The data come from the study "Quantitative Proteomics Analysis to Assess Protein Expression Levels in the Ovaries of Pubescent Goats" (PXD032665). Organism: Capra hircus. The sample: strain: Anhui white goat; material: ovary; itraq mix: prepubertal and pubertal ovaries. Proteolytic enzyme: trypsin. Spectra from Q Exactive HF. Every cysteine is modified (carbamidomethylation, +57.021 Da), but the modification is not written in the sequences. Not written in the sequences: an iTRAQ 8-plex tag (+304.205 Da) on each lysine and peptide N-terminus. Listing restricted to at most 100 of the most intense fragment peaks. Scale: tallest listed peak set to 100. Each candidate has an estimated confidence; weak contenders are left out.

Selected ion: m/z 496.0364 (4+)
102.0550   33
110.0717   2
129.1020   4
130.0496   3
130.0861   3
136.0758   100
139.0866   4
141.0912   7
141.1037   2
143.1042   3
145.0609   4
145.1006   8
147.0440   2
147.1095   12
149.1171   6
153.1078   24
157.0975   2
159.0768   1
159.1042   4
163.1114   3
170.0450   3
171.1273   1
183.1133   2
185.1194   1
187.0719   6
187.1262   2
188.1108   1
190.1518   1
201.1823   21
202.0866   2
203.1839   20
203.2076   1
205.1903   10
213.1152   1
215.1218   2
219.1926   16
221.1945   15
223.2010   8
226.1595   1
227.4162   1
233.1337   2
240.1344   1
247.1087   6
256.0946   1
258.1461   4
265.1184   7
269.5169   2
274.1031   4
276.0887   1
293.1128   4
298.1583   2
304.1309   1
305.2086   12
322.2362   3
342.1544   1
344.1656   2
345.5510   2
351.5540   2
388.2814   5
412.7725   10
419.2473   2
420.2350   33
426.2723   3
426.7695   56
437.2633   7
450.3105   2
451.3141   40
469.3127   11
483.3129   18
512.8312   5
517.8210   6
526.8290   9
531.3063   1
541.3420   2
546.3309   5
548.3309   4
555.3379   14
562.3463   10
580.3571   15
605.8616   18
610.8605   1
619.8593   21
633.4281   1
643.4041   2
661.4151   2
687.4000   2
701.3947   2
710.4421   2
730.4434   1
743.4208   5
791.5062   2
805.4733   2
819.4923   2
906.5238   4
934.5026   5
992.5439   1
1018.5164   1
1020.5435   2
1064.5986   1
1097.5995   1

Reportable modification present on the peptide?
No reportable modification.

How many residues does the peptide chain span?
9 residues.

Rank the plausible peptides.
1. DKLSGEYEK (confident)

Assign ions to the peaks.
451.3141 y1+ | 226.1595 y1++ | 580.3571 y2+ | 743.4208 y3+ | 420.2350 b1+ | 426.7695 b2++ | 483.3129 b3++ | 526.8290 b4++ | 555.3379 b5++ | 619.8593 b6++ | 701.3947 b7++ | 562.3463 y2-H2O+ | 517.8210 b4-H2O++ | 546.3309 b5-H2O++ | 610.8605 b6-H2O++ | 145.0609 internal SG | 159.0768 internal GE-CO | 187.0719 internal GE | 265.1184 internal EY-CO | 274.1031 internal SGE | 293.1128 internal EY | 102.0550 immonium E | 136.0758 immonium Y | 305.2086 tag ion

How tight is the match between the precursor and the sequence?
Theory gives m/z 496.0397; the error is then -6.6 ppm.

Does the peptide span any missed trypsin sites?
1, namely after K2.

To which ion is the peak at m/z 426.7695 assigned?
It is b2++ at m/z 426.7695: the first 2 residues (DK), charge 2+.

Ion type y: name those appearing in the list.
y1, y2 and y3.